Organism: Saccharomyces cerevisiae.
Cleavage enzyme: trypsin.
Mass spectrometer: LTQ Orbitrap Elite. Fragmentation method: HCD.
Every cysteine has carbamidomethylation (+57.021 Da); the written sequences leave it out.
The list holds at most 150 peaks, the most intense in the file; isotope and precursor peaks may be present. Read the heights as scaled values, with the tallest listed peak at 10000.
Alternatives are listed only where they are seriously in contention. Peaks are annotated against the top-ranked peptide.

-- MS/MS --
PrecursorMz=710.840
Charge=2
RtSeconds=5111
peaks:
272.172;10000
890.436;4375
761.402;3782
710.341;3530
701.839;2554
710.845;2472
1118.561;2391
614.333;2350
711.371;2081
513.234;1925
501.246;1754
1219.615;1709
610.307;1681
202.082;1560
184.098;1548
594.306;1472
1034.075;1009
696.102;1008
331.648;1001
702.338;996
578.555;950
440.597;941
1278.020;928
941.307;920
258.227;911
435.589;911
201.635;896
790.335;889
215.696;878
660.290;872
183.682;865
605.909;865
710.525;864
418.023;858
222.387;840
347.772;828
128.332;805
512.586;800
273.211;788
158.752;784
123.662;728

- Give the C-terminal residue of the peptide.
  R = arginine.

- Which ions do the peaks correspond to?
  272.172 [y2 +PR], 501.246 [y4 +ND], 614.333 [y5 +I], 761.402 [y6 +F], 890.436 [y7 +E], 1118.561 [y8 +K[+100.0160]], 1219.615 [y9 +T], 610.307 [y9^2+], 202.082 [b2 +SN], 660.290 [b5 +TK[+100.0160]E], 513.234 [b4-H2O], 790.335 [b6-NH3], 701.839 [precursor-H2O^2+], 710.845 [precursor^2+], 702.338 [precursor-H2O^2+ isotope]

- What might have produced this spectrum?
  SNTK[+100.0160]EFINDPR - fairly confident, 90%

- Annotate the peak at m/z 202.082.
  m/z 202.082: b2, the first 2 residues (SN), charge 1+.

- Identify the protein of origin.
  ATP synthase subunit J, mitochondrial (ATP18, P81450), residues 35 to 45.